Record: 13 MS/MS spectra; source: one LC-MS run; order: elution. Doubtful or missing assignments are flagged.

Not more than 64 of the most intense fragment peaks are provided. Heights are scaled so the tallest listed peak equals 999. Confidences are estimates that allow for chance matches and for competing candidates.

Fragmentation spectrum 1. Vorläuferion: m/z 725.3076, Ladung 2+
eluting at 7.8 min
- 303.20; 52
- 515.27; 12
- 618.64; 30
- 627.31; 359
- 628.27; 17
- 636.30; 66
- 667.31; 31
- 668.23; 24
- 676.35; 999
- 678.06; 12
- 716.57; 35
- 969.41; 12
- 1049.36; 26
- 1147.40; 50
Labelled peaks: y2 +QR at 303.20; y4 +PD at 515.27; b7 at 1147.40; b7-H3PO4 at 1049.36; prec-H3PO4^2 at 676.35; prec-H2O^2 at 716.57
Proposed peptide: [+229.1629]-SQS[+79.9663]RS[+79.9663]PDQR - uncertain, 40% or [+229.1629]-S[+79.9663]QSRS[+79.9663]PDQR - uncertain, 40% or [+229.1629]-S[+79.9663]QS[+79.9663]RSPDQR - outside chance, 10%
Taxon: Mus musculus | Observed mass: 1448.601 Da

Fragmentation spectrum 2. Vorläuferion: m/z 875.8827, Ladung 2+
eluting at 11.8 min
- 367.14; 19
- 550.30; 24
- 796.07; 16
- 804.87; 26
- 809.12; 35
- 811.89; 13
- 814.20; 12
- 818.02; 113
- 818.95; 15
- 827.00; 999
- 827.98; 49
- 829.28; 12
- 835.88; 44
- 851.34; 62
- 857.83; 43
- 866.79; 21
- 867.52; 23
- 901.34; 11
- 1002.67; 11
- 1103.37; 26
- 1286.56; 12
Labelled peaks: y11 at 1103.37; b1 +[+229.1629]-H at 367.14; y13-H3PO4 at 1286.56; b3-H3PO4 at 550.30; prec-H3PO4^2 at 827.00; prec-H2O^2 at 866.79
Proposed peptide: [+229.1629]-HNS[+79.9663]TTSSTSSGGYR - probable, 85% or something unlisted - outside chance, 15%
Precursor mass error: -0.8 ppm | Observed mass: 1749.751 Da | Order taken from the database: N2-S3, T4-R14

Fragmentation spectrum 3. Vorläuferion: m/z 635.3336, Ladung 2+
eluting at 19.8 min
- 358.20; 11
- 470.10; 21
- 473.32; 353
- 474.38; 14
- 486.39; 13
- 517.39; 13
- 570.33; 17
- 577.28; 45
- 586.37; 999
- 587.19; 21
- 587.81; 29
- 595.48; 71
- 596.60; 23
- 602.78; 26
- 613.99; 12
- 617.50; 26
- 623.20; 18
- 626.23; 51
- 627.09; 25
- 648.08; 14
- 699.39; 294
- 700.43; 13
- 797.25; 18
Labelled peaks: y2 +PK[+229.1629] at 473.32; y4 +GS at 617.50; b5-H3PO4 at 699.39; prec-H3PO4^2 at 586.37; prec-H2O^2 at 626.23; y2+i at 474.38; b5-H3PO4+i at 700.43
Proposed peptide: [+229.1629]-QQS[+79.9663]GSPK[+229.1629] - favoured, 80% or [+229.1629]-QQSGS[+79.9663]PK[+229.1629] - outside chance, 20%
Taxon: Mus musculus | Observed mass: 1268.653 Da

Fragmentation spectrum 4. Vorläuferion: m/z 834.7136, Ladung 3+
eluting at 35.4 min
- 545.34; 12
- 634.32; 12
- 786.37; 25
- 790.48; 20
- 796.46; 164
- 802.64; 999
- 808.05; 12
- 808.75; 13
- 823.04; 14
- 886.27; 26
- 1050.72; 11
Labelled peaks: y6 at 634.32
Proposed peptide: [+229.1629]-TSATAPAGGEQDRTES[+79.9663]TETGAR - outside chance, 30% or [+229.1629]-TSATAPAGGEQDRT[+79.9663]ESTETGAR - outside chance, 20% or something unlisted - uncertain, 50%
Observed mass: 2501.119 Da

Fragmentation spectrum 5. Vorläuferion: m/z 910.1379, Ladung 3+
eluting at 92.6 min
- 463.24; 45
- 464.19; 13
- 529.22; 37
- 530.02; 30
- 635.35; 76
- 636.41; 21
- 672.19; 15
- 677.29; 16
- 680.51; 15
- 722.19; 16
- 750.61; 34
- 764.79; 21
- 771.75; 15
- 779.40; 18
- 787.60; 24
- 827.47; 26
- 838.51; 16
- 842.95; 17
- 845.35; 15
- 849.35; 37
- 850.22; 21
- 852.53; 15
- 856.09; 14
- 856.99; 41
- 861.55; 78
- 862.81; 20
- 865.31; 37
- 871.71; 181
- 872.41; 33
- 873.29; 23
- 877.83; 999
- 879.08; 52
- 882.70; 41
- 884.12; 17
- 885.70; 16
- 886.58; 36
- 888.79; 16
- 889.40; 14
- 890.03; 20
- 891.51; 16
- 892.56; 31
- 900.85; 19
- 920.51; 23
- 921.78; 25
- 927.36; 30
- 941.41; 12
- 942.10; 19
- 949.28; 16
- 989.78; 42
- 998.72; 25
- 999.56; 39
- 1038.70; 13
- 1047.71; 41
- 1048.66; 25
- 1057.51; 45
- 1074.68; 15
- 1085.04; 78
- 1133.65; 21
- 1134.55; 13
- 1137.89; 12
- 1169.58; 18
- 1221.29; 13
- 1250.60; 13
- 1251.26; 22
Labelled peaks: y2 +SK[+229.1629] at 463.24; y4 +GD at 635.35; y6 +VD at 849.35; y7 +A at 920.51; y8 +H at 1057.51; y8^2 at 529.22; b15^2 at 1047.71; b17^2 +GD at 1133.65; b11-H3PO4^2 at 787.60; b15-H3PO4^2 at 998.72; b17-H3PO4^2 at 1085.04; prec-H3PO4^3 at 877.83; y2+i at 464.19; y4+i at 636.41; y6+i at 850.22
Proposed peptide: [+229.1629]-SAK[+229.1629]SEES[+79.9663]LTSLHAVDGDSK[+229.1629] - outside chance, 30% or [+229.1629]-SAK[+229.1629]SEESLTS[+79.9663]LHAVDGDSK[+229.1629] - outside chance, 20% or [+229.1629]-SAK[+229.1629]S[+79.9663]EESLTSLHAVDGDSK[+229.1629] - outside chance, 20% or [+229.1629]-SAK[+229.1629]SEESLT[+79.9663]SLHAVDGDSK[+229.1629] - outside chance, 15% or something unlisted - outside chance, 15%
Taxon: Mus musculus | Observed mass: 2727.392 Da

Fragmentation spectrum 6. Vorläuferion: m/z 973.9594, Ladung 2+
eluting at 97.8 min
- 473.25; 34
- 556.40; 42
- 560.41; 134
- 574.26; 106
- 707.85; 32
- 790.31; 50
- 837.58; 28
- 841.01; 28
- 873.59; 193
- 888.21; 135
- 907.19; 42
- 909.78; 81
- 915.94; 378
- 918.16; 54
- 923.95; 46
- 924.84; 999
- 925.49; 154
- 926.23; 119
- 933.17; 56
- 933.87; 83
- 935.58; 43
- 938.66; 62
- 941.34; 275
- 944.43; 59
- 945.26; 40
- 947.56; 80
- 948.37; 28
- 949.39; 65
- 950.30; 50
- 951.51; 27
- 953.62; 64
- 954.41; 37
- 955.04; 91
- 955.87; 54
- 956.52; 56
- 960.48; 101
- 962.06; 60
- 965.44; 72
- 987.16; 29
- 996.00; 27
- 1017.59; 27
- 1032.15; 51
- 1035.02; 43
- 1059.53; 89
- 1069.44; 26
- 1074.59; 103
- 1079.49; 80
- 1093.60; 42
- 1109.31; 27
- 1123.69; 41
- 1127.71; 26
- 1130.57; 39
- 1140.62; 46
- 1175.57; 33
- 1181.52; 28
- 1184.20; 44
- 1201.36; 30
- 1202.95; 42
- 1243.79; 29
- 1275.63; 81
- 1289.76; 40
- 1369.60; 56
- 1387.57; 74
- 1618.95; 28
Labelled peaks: y3 +PSK[+229.1629] at 560.41; y6 +PSE at 873.59; y7 +W at 1059.53; y9 +SE at 1275.63; b6 at 888.21; b7 +W at 1074.59; b10 +PSE at 1387.57; b4-H3PO4 at 574.26; b6-H3PO4 at 790.31; b10-H2O at 1369.60; prec-H3PO4^2 at 924.84
Proposed peptide: [+229.1629]-TSSS[+79.9663]SEWPSEPSK[+229.1629] - outside chance, 30% or [+229.1629]-TS[+79.9663]SSSEWPSEPSK[+229.1629] - outside chance, 25% or [+229.1629]-TSS[+79.9663]SSEWPSEPSK[+229.1629] - outside chance, 20% or [+229.1629]-T[+79.9663]SSSSEWPSEPSK[+229.1629] - outside chance, 10% or something unlisted - outside chance, 15%
Taxon: Mus musculus | Observed mass: 1945.904 Da

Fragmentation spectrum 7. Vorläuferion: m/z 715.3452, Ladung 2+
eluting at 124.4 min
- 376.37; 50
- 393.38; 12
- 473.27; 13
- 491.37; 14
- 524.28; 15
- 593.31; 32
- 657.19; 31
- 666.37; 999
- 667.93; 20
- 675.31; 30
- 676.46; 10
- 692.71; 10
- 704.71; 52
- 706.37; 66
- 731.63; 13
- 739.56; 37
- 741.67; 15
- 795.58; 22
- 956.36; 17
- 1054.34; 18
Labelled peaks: y1 +K[+229.1629] at 376.37; y2 +D at 491.37; y4 +FT at 739.56; b3-H3PO4 at 593.31; b6-H3PO4 at 956.36; prec-H3PO4^2 at 666.37; prec-H2O^2 at 706.37
Proposed peptide: [+229.1629]-YMS[+79.9663]FTDK[+229.1629] - probable, 95%
Precursor mass error: -0.5 ppm | Taxon: Mus musculus | Observed mass: 1428.676 Da | Order taken from the database: Y1-S3, F4-T5

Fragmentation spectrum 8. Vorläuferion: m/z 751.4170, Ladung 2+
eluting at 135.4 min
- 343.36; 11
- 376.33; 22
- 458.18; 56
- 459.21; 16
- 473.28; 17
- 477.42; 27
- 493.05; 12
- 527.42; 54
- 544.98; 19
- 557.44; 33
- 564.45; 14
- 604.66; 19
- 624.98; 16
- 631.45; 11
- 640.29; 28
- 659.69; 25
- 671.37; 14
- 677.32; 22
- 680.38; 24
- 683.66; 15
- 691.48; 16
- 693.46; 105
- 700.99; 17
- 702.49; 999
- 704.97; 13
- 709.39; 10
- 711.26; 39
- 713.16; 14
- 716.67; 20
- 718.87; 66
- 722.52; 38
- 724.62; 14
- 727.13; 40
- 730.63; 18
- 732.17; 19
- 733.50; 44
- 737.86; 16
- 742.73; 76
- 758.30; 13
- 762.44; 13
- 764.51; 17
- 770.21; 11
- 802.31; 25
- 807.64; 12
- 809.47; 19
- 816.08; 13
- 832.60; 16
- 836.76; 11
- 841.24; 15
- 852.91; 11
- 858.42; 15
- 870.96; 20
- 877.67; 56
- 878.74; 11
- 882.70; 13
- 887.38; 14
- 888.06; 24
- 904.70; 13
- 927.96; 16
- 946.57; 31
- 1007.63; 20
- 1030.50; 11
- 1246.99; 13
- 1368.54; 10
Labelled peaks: y1 +K[+229.1629] at 376.33; y2 +T at 477.42; y4 +SL at 677.32; y6 +IS at 877.67; b2 +[+229.1629]-ID at 458.18; y7-H3PO4 at 946.57; b3-H3PO4 at 527.42; b4-H3PO4 at 640.29; b7-H2O at 1007.63; prec-H3PO4^2 at 702.49; b2+i at 459.21; y6+i at 878.74
Proposed peptide: [+229.1629]-IDS[+79.9663]ISSLTK[+229.1629] - secure, 99%
Precursor mass error: -0.8 ppm | Taxon: Mus musculus | Observed mass: 1500.819 Da | Order taken from the database: I1-D2, I4-S5, S6-L7

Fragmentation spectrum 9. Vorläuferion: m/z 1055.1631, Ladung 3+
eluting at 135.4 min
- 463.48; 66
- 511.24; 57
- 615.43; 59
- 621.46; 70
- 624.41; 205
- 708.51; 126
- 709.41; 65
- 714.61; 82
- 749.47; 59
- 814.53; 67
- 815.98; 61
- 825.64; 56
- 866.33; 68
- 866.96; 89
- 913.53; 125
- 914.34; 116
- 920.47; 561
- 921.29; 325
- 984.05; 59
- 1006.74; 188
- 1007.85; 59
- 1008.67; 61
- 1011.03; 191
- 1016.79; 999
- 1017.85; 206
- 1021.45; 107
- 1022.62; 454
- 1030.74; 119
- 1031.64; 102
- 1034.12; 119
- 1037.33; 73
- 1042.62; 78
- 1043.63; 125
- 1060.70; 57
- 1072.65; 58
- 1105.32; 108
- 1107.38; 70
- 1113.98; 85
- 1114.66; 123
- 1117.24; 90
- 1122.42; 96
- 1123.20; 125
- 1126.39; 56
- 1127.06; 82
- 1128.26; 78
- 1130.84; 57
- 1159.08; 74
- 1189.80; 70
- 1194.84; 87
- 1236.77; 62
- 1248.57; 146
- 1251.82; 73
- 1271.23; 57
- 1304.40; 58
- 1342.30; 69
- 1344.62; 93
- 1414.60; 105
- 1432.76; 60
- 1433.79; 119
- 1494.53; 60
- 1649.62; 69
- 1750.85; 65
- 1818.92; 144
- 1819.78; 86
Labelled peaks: y4 at 621.46; y5 +S at 708.51; y7 +PD at 920.47; y8 +T at 1021.45; y8^2 at 511.24; y10^2 +PE at 624.41; y11 +S[+79.9663] at 1414.60; b5 at 814.53; b6 +V at 913.53; b7 +F at 1060.70; b11 at 1432.76; y12-H2O^2 at 749.47; b7-H2O at 1042.62; b10-NH3 at 1344.62; b13-H2O^2 at 815.98; b15-H3PO4 at 1818.92; b23-H2O^2 at 1342.30; y18-H2O^2 or b7-NH3 at 1043.63; b18-H2O^2 or b18-NH3^2 at 1113.98; b18^2 or b19-H3PO4^2 at 1122.42; prec-H3PO4^3 at 1022.62; y7+i at 921.29; b15-H3PO4+i at 1819.78
Proposed peptide: [+229.1629]-QSQIQVFEDGADTTS[+79.9663]PETPDSSASK[+229.1629] - uncertain, 60% or [+229.1629]-QSQIQVFEDGADT[+79.9663]TSPETPDSSASK[+229.1629] - outside chance, 25% or [+229.1629]-QSQIQVFEDGADTT[+79.9663]SPETPDSSASK[+229.1629] - outside chance, 10%
Taxon: Mus musculus | Observed mass: 3162.467 Da

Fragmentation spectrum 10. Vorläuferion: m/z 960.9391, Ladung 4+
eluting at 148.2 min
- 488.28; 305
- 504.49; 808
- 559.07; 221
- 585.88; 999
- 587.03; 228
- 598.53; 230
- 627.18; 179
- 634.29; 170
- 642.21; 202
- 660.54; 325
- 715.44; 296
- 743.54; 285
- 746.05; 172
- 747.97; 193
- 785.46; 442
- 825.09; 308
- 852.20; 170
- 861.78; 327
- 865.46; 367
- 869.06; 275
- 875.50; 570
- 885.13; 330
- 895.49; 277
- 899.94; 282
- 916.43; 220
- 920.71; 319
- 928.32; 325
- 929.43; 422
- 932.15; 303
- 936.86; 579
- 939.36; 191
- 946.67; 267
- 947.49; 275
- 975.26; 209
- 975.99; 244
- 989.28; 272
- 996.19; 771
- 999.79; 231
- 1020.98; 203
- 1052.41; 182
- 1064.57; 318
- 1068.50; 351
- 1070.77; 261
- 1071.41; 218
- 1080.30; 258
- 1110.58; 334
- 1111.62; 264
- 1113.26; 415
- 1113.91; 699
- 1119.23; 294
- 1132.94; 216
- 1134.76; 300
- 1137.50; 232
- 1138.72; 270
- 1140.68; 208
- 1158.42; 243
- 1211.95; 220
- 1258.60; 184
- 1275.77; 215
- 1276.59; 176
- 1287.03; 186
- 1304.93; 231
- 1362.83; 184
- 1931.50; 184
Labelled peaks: y3 +GAK[+229.1629] at 504.49; y6 +PAL at 785.46; y10^2 at 585.88; y20^2 at 996.19; y25^2 at 1211.95; b5 at 488.28; b7 +AT at 660.54; b9 +QS at 875.50; b25^2 at 1138.72; y24-H3PO4^2 at 1119.23; b12-H2O at 1140.68; b30-H3PO4^2 at 1287.03; y19^2 or y20-H3PO4^2 at 947.49; b26-H2O^2 or b12 at 1158.42; prec-H3PO4^4 at 936.86
Proposed peptide: [+42.0106]-AESSAATQSPSVSSSSSGAEPSALGGGGGS[+79.9663]PGAC[+57.0215]PALGAK[+229.1629] - outside chance, 25% or [+42.0106]-AESSAATQSPSVSSSSSGAEPS[+79.9663]ALGGGGGSPGAC[+57.0215]PALGAK[+229.1629] - outside chance, 25% or [+42.0106]-AESSAATQSPSVS[+79.9663]SSSSGAEPSALGGGGGSPGAC[+57.0215]PALGAK[+229.1629] - outside chance, 5% or [+42.0106]-AESSAATQSPSVSS[+79.9663]SSSGAEPSALGGGGGSPGAC[+57.0215]PALGAK[+229.1629] - outside chance, 5% or something unlisted - uncertain, 40%
Observed mass: 3839.727 Da

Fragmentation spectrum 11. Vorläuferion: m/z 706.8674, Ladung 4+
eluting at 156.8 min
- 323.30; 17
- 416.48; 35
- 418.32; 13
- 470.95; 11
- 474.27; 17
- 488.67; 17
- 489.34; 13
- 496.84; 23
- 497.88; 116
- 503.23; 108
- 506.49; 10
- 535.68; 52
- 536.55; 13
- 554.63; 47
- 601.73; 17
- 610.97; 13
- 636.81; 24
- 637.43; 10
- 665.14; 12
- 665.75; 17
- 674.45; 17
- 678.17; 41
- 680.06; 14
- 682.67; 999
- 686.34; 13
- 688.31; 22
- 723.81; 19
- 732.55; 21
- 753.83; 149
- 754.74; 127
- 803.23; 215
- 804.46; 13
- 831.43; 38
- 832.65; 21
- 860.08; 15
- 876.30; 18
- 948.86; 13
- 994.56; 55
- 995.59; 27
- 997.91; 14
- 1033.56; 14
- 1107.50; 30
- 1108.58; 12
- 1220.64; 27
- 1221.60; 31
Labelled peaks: y12^2 at 803.23; y12^3 at 535.68; b4 at 732.55; b5 +V at 831.43; b6 +Y at 994.56; b7 +L at 1107.50; b8 +I at 1220.64; y10-H3PO4^2 at 636.81; y12-H3PO4^2 at 753.83; b6^2 or y11-NH3^3 at 497.88; y12-H3PO4^3 or y11^3 at 503.23; prec-H3PO4^4 at 682.67; b6+i at 995.59; b7+i at 1108.58
Proposed peptide: [+229.1629]-DC[+57.0215]NLVYLIPHAVGS[+79.9663]SEDLK[+229.1629]R - favoured, 70% or [+229.1629]-DC[+57.0215]NLVYLIPHAVGSS[+79.9663]EDLK[+229.1629]R - outside chance, 20%
Taxon: Mus musculus | Observed mass: 2823.440 Da

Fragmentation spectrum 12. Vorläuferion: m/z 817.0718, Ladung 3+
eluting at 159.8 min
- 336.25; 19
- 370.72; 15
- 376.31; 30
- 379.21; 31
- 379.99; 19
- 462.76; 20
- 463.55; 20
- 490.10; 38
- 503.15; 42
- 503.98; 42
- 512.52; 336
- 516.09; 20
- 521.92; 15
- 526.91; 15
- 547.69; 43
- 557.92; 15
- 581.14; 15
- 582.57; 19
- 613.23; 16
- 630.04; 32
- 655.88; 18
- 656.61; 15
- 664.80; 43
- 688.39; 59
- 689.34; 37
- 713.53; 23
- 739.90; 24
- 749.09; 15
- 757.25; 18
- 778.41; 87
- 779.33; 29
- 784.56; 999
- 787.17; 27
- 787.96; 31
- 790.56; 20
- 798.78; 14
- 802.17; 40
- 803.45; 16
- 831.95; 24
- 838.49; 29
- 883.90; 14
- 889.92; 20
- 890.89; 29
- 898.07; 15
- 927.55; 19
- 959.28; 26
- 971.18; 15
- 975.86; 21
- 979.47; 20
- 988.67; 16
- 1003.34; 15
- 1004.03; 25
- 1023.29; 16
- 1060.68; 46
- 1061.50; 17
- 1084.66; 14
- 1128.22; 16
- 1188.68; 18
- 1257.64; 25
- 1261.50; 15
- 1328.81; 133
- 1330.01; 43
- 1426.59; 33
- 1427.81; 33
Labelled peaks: y1 +K[+229.1629] at 376.31; y2 +N at 490.10; y4 +PT at 688.39; y7^2 +PAS[+79.9663] at 512.52; y8^2 +A at 547.69; y12^2 at 802.17; b8 at 1060.68; b11 +QS[+79.9663]A at 1426.59; y5-H3PO4^2 at 379.21; y15-H3PO4^2 at 890.89; b10-H3PO4 at 1257.64; b11-H3PO4 at 1328.81; b11-H3PO4^2 at 664.80; b12-H3PO4^2 at 713.53; prec-H3PO4^3 at 784.56; b8+i at 1061.50; b11-H3PO4+i at 1330.01
Proposed peptide: [+229.1629]-ILDTSSLTQS[+79.9663]APAS[+79.9663]PTNK[+229.1629] - probable, 85% or something unlisted - outside chance, 15%
Precursor mass error: -0.8 ppm | Taxon: Mus musculus | Observed mass: 2448.194 Da | Order taken from the database: I1-S6, L7-T8, Q9-S10, P12-S14, P15-T16

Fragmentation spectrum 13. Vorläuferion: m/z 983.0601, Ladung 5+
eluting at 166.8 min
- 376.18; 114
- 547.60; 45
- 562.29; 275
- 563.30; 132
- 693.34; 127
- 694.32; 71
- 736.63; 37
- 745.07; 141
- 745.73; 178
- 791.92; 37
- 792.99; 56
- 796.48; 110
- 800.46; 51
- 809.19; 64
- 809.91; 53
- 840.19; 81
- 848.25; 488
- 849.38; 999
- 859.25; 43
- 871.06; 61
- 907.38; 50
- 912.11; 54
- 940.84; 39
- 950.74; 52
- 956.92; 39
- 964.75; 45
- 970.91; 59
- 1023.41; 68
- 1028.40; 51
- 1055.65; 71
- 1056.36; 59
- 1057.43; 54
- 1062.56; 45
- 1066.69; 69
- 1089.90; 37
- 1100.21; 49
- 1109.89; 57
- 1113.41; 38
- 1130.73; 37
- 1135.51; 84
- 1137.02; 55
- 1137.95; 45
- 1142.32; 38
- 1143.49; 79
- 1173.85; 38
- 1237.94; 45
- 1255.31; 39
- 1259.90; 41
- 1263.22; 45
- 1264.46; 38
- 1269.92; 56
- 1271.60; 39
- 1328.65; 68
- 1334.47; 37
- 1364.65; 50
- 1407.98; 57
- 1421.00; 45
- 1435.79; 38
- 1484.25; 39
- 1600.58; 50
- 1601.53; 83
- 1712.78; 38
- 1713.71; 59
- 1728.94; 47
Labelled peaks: y1 +K[+229.1629] at 376.18; y2 +W at 562.29; y3 +M at 693.34; y7 at 1135.51; y10^2 +PQQ at 745.07; b6 at 907.38; b11^2 at 848.25; y2+i at 563.30; y3+i at 694.32
Proposed peptide: [+229.1629]-YGTELNQGDMK[+229.1629]PPSYDS[+79.9663]DEGNETEVQPQQNSQLMWK[+229.1629] - outside chance, 25% or [+229.1629]-YGTELNQGDMK[+229.1629]PPSYDSDEGNET[+79.9663]EVQPQQNSQLMWK[+229.1629] - outside chance, 25% or [+229.1629]-YGTELNQGDMK[+229.1629]PPS[+79.9663]YDSDEGNETEVQPQQNSQLMWK[+229.1629] - outside chance, 20% or [+229.1629]-YGTELNQGDMK[+229.1629]PPSY[+79.9663]DSDEGNETEVQPQQNSQLMWK[+229.1629] - outside chance, 10% or something unlisted - outside chance, 20%
Taxon: Mus musculus | Observed mass: 4910.264 Da

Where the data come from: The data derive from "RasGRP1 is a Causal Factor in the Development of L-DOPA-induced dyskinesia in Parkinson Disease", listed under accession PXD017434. The sample under study is from Mus musculus. The proteins underwent trypsin digestion. Mass spectrometer Orbitrap Fusion, fragmentation CID. Fragments were measured at unit resolution, so match them within 0.5 m/z.